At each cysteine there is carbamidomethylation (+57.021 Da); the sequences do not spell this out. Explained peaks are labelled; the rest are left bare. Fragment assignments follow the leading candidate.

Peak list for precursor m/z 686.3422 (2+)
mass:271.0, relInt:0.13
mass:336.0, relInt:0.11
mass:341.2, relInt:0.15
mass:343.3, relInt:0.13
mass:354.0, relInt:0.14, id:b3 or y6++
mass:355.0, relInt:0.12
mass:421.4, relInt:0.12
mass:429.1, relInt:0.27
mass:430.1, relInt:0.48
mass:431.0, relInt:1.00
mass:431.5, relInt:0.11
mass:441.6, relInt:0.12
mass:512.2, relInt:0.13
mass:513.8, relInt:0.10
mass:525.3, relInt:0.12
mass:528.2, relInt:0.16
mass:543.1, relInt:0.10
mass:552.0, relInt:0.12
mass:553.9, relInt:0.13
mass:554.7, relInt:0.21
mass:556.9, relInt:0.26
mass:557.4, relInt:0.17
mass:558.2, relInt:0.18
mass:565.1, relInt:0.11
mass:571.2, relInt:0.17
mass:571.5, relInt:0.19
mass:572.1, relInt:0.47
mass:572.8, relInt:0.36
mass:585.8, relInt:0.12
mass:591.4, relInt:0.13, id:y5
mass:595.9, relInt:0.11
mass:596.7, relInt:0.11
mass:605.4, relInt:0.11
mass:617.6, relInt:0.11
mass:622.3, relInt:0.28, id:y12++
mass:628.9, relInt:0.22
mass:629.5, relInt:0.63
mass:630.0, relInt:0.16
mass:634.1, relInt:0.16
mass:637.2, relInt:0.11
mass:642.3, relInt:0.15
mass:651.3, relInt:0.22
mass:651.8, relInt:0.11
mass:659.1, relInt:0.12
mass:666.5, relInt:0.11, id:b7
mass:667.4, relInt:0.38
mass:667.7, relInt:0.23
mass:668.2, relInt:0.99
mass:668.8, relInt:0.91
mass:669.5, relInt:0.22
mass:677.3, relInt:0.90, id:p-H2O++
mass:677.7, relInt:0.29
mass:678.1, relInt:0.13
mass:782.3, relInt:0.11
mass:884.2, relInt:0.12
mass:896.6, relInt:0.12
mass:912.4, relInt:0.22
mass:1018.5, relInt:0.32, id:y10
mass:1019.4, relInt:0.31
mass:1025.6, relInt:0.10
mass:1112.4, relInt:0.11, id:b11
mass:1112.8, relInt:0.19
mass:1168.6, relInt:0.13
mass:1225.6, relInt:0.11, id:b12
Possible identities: {"KPQPGSADDSEIK": "99%"}
Elemental formula: C57H94N16O23; Calculated mass: 1370.6678 Da; Precursor mass error: +1.5 ppm; Intensity explained: 14%; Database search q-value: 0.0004; Source protein: Protein ESSENTIAL FOR POTEXVIRUS ACCUMULATION 1 (EXA1, Q9FMM3); Location: 1133-1145

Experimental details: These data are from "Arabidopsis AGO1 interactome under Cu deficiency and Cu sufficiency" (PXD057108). Organism(s): Arabidopsis thaliana. Seedlings grown 12 days on Cu-sufficient or Cu-deficient plates; TST-AGO1 complexes purified on Strep-Tactin XT; short SDS-PAGE, in-gel trypsin digestion, C18 desalting; nanoLC C18 60 min gradient, Orbitrap Fusion positive DDA Top50 with CID ion-trap MS/MS. Recorded for this sample: strain: Col-0; material: seedlings; time: 12 days growth; extract: Strep-Tactin affinity purification of TST-AGO1 complexes. Proteins were subjected to digestion with trypsin. Instrument used: Orbitrap Fusion. Fragmentation used: CID. Low-resolution MS/MS; allow 0.5 m/z on fragment masses.